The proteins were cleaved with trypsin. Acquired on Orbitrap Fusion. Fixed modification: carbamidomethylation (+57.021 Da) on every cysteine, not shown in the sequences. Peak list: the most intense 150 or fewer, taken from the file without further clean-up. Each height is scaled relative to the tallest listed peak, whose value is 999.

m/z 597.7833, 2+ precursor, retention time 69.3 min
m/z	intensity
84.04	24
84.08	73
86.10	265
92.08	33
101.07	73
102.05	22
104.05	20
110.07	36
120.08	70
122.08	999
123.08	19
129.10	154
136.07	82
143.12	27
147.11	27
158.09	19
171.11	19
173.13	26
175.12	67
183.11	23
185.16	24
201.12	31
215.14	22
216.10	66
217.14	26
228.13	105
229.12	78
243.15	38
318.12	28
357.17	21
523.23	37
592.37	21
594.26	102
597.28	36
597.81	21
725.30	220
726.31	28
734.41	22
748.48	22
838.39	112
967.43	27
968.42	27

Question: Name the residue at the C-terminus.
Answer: R, that is, arginine.

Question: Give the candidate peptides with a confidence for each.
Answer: GAVEIMASTCR
Conf.: 99%

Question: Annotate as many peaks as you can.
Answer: E-H2O immonium = 84.04 | L/I immonium = 86.10 | a2 = 101.07 | E immonium = 102.05 | M immonium = 104.05 | y1-NH3 = 158.09 | y1 = 175.12 | b3 = 228.13 | y2-NH3 = 318.12 | b4 = 357.17 | y4 = 523.23 | y5 = 594.26 | y6 = 725.30 | y6 13C = 726.31 | y7 = 838.39 | y8 = 967.43 | y8 13C = 968.42

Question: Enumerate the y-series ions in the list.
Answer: y1, y4, y5, y6, y7 and y8.

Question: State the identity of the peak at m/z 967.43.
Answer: m/z 967.43 represents y8, namely the last 8 residues (EIMASTCR), charge 1+.

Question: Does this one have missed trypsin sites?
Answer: No.